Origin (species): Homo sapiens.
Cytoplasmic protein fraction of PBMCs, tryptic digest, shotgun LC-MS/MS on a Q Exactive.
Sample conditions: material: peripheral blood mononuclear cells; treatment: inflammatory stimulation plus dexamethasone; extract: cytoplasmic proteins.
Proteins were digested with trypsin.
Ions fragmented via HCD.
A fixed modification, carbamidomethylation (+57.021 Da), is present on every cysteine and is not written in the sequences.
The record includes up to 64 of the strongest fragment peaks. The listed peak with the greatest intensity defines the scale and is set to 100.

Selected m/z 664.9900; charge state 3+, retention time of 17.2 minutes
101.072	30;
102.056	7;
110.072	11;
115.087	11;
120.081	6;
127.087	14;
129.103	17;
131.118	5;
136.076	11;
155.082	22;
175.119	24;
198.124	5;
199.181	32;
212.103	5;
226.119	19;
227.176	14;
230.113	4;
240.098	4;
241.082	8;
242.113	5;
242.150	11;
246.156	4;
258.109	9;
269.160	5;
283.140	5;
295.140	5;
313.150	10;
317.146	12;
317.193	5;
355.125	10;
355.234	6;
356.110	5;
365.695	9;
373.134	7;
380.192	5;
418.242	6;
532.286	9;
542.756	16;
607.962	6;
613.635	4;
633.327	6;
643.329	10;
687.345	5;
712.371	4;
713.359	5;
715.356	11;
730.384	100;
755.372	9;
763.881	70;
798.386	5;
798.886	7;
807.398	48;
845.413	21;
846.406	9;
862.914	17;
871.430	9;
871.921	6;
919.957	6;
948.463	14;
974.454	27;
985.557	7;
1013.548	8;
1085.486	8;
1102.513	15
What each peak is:
- 175.119: y1 +R
- 532.286: y4 +QTQ
- 643.329: y10++
- 715.356: y12++ +GS
- 763.881: y13++ +P
- 807.398: y14++ +S
- 871.430: y15++ +Q
- 919.957: y16++ +P
- 613.635: y16+++
- 948.463: y17++ +G
- 155.082: b2 +PG
- 380.192: b4 +PQ
- 755.372: y13-NH3++
- 798.386: y14-H2O++
- 798.886: y14-NH3++
- 862.914: y15-NH3++
- 127.087: a2
- 242.113: internal SPG
- 283.140: internal GPQ
- 295.140: internal PQS-H2O
- 313.150: internal PQS
- 101.072: immonium Q
- 102.056: immonium E
Call: PGPQSPGSPLEEERQTQR (probable)
Formula: C82H133N27O31 | Precursor error: -9.0 ppm | Matched intensity: 42% | Backbone bonds with an ion: 9 of 17